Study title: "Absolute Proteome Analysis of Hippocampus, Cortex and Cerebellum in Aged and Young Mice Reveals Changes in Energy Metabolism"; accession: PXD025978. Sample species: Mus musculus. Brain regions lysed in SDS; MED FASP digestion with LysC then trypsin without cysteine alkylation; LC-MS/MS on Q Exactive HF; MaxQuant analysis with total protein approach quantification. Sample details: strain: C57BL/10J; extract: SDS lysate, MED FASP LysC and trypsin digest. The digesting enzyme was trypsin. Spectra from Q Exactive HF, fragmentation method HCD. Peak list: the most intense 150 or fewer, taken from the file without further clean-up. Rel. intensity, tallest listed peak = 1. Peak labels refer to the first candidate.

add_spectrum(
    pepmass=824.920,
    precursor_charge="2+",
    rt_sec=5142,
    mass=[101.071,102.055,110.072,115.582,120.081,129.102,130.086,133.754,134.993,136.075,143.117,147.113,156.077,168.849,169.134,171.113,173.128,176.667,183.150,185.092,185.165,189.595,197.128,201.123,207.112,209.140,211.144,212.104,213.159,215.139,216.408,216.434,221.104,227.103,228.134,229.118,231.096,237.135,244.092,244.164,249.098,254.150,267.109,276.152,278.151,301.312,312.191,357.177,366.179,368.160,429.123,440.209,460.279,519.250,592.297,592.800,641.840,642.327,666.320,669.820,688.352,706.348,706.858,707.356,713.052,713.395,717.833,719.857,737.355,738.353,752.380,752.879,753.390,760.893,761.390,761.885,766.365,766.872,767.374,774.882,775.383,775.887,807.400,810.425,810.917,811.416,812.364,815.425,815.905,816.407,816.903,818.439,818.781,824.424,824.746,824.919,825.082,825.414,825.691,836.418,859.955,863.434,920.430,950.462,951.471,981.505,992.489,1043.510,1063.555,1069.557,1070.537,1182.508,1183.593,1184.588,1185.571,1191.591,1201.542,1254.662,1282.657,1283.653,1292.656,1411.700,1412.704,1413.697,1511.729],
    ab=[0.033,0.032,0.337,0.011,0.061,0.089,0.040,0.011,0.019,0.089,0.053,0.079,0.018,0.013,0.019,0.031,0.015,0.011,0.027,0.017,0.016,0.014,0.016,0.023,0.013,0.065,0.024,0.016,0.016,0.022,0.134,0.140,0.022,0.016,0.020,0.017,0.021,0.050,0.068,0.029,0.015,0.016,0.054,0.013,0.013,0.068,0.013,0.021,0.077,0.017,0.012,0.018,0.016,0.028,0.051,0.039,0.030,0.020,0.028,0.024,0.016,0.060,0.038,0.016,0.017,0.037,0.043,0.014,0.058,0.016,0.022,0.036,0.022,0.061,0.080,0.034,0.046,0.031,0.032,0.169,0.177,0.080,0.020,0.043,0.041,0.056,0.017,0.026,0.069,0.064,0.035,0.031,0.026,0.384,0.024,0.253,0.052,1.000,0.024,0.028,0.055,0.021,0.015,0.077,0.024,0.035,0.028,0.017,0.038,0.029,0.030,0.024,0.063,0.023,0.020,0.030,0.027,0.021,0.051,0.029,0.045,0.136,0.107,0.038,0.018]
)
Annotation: 101.07 [immonium Q], 102.06 [immonium E], 120.08 [immonium F], 244.09 [b3], 357.18 [b4], 440.21 [b5-H2O], 519.25 [y4], 666.32 [y5], 737.36 [y6], 738.35 [y6 M+1], 815.91 [precursor-H2O++], 816.41 [precursor-H2O++ M+1], 816.90 [precursor-H2O++ M+2], 824.92 [precursor++], 836.42 [y7], 950.46 [y8], 951.47 [y8 M+1], 1063.56 [y9], 1191.59 [y10], 1292.66 [y11]
Assignment: DGALTQLNVAFSREQ
Match probability: 90%
Modified residues: none
Chemical formula: C70H113N21O25
Monoisotopic mass: 1647.8216 Da
Explained intensity: 15%
Backbone bonds with an ion: 9 of 14
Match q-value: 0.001
Protein: NADPH--cytochrome P450 reductase (Por, P37040)
Measured neutral mass: 1647.825 Da
Order taken from the database: D1-A3, S12-Q15